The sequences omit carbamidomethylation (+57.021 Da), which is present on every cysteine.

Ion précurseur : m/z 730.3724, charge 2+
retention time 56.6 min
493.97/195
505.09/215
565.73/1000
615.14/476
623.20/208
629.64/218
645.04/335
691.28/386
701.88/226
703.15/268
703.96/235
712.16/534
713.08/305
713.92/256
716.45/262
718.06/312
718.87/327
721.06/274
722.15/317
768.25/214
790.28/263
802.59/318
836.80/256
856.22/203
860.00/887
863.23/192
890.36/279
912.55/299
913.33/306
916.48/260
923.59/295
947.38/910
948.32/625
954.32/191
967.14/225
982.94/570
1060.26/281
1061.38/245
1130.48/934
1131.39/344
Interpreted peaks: y5 (505.09); y6 (691.28); y8 (890.36); y9 (947.38); y10 (1060.26); b8 (768.25); b9 (954.32); precursor-H2O^2 (721.06); y9 iso1 (948.32)
ID: VTVVLGAQWGDEGK selected as M+1 (50%); or anything else (50%)

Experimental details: Protein digestion was performed with trypsin. Dissociation method: CID. Fragment m/z values are accurate only to about 0.5.